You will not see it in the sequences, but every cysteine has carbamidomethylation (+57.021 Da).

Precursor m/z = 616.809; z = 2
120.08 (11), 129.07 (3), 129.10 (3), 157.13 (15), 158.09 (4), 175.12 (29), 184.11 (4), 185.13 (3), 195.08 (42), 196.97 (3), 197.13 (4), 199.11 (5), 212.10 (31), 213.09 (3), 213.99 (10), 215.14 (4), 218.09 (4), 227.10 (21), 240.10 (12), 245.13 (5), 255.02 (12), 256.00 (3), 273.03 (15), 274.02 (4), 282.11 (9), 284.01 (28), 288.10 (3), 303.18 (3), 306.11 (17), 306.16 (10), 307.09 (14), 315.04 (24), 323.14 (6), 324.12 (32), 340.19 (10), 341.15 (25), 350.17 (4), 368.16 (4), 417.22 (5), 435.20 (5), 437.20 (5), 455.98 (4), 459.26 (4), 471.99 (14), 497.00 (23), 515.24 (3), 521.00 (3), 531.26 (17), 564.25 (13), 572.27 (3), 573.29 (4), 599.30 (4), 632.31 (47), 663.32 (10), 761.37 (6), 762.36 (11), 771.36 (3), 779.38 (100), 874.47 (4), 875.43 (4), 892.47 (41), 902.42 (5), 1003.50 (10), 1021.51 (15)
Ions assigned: 120.08 is imm(F), 158.09 is y1-NH3, 175.12 is y1, 184.11 is a2, 195.08 is b2-NH3, 199.11 is int PE-CO, 212.10 is b2, 227.10 is int PE, 303.18 is y2, 323.14 is b3-H2O, 324.12 is b3-NH3, 340.19 is int PEI, 341.15 is b3, 417.22 is y3, 437.20 is b4-NH3, 531.26 is y4, 632.31 is y5, 761.37 is y6-H2O, 762.36 is y6-NH3, 779.38 is y6, 874.47 is y7-H2O, 875.43 is y7-NH3, 892.47 is y7, 1003.50 is y8-H2O, 1021.51 is y8
First choice: NPEIFTNNQR
Estimated confidence: 99%
Alternative assignments: none found
Mods: none; Calculated mass: 1231.5945 Da; Bonds covered: 8 of 9; Measured neutral mass: 1231.603 Da; Order taken from the database: N1-P2

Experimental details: The biological source of the sample is Homo sapiens. Fragmentation mode: HCD.